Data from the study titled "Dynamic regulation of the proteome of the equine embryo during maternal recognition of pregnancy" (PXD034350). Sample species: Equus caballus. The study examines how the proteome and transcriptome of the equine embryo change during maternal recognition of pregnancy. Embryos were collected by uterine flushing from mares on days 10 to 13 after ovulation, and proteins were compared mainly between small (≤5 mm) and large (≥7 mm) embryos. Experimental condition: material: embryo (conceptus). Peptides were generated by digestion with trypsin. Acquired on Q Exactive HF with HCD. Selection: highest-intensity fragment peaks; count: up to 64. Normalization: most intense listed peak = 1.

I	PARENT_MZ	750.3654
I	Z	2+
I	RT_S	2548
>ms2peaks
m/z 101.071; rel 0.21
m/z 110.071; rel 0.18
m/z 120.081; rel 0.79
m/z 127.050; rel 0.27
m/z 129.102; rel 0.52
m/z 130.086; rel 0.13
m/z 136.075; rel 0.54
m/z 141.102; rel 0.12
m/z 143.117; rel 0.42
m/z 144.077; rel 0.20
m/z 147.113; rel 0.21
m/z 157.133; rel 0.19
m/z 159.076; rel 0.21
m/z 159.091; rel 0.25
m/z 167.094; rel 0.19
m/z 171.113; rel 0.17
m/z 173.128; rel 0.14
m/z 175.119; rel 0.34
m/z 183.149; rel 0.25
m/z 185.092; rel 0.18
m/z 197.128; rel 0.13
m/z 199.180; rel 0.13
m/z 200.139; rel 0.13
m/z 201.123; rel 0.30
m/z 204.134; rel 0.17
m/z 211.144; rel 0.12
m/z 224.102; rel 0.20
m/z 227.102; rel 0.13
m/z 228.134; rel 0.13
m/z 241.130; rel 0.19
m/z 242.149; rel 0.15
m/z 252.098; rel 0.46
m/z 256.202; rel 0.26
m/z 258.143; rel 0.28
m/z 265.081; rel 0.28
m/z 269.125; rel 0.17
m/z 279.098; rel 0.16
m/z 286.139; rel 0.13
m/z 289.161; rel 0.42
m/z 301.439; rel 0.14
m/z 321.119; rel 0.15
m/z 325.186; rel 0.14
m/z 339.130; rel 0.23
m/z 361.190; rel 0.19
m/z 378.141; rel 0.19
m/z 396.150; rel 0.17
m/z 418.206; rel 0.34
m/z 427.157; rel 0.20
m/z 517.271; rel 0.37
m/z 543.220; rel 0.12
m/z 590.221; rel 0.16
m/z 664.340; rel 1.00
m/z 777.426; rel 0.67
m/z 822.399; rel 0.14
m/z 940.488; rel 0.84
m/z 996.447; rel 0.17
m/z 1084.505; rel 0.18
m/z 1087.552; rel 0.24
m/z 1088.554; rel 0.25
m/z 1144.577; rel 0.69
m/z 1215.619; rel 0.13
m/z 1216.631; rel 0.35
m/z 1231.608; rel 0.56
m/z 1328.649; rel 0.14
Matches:
* (+57.02)-NPSGFYLFVEGGR, probability 0.30
* none of these, probability 0.70
Neutral mass: 1498.716 Da
Assignments:
y6+: 664.34
y8+: 940.49
imm(F): 120.08
y10+: 1144.58
y7+: 777.43
y11+: 1231.61
imm(Y): 136.08
b2-NH3+: 252.10
y3+: 289.16
y5+: 517.27
y1+: 175.12
y4+: 418.21
y9+ iso1: 1088.55
y9+: 1087.55
b3-NH3+: 339.13
a1+: 144.08
a2+: 241.13
PS internal: 185.09
b2+: 269.13
b4-NH3+: 396.15
y12+: 1328.65
VEG internal: 286.14
b5-NH3+: 543.22